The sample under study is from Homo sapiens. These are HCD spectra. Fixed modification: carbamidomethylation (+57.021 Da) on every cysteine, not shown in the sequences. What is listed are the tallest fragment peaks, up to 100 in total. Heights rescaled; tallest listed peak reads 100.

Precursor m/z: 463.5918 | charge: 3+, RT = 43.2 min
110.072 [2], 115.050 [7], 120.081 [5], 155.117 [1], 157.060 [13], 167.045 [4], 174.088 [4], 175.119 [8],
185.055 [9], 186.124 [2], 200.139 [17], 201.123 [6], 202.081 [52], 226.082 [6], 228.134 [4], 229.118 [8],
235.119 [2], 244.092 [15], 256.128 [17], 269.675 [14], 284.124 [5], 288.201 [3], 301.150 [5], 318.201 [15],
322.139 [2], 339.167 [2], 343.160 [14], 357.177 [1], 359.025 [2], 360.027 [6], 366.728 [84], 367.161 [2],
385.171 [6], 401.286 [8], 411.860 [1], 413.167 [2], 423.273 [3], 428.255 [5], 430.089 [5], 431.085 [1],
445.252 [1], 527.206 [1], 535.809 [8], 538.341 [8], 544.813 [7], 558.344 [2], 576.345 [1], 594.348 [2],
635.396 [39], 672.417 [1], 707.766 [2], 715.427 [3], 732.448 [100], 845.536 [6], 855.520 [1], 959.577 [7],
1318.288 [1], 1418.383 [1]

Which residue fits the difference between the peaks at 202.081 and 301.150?
That is a gap of 99.069, so it matches valine (V) (residue mass 99.068).

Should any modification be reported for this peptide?
No modification to report.

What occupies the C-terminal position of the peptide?
Arginine [R].

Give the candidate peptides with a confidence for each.
SNVENLPPHIIR
Conf.: 0.99

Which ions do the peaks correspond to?
* 175.12 = y1
* 288.20 = y2
* 401.29 = y3
* 538.34 = y4
* 269.68 = y4^2
* 635.40 = y5
* 318.20 = y5^2
* 732.45 = y6
* 366.73 = y6^2
* 845.54 = y7
* 423.27 = y7^2
* 959.58 = y8
* 544.81 = y9^2
* 594.35 = y10^2
* 202.08 = b2
* 301.15 = b3
* 715.43 = y6-NH3
* 535.81 = y9-H2O^2
* 185.06 = b2-NH3
* 284.12 = b3-NH3
* 413.17 = b4-NH3
* 527.21 = b5-NH3
* 174.09 = a2
* 200.14 = internal NL-CO
* 201.12 = internal VE-CO
* 226.08 = internal EN-H2O
* 228.13 = internal NL
* 229.12 = internal VE
* 235.12 = internal PH
* 244.09 = internal EN
* 339.17 = internal ENL-H2O
* 343.16 = internal NVE
* 357.18 = internal ENL
* 445.25 = internal LPPH
* 110.07 = imm H